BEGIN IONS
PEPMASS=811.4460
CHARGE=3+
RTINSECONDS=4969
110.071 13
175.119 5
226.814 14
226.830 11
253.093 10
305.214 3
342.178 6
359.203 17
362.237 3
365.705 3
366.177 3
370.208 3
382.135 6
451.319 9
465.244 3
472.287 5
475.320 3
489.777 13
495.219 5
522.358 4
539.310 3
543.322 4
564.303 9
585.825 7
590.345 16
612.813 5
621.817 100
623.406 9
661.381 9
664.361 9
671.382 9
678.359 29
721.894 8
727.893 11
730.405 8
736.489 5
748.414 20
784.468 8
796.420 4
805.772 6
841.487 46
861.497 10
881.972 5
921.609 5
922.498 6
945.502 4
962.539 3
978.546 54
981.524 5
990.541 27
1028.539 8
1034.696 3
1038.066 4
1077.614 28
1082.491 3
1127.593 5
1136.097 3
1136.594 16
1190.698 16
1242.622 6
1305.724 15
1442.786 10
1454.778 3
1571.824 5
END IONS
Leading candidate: [+304.2071]-GLDASIEHDIVHGLQALPSR (confident)
PTMs: a TMTpro tag on the N-terminus
Mass error: +0.7 ppm
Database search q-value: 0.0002
Precursor neutral mass: 2431.316 Da
Order not shown by the fragments: P18-S19
Peak assignments: 110.071 imm H, 175.119 y1, 253.093 int. HD, 305.214 tag ion, 342.178 y3-NH3, 359.203 y3, 362.237 b1, 366.177 int. HDI, 370.208 int. GLQA, 382.135 int. EHD, 465.244 int. HDIV, 472.287 y4, 475.320 b2, 489.777 y9++, 495.219 int. IEHD, 539.310 y10++, 543.322 y5, 564.303 b8++, 590.345 b3, 612.813 b9-H2O++, 621.817 b9++, 661.381 b4, 671.382 y6, 678.359 b10++, 721.894 y13++, 727.893 b11++, 730.405 b5-H2O, 748.414 b5, 784.468 y7, 796.420 b12++, 805.772 precursor-NH3+++, 841.487 y8, 861.497 b6, 945.502 b15++, 962.539 a7, 978.546 y9, 990.541 b7, 1077.614 y10, 1127.593 b8, 1190.698 y11, 1242.622 b9, 1305.724 y12, 1442.786 y13, 1454.778 b11, 1571.824 y14

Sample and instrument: Digestion was done with trypsin. Source instrument: Orbitrap Fusion Lumos.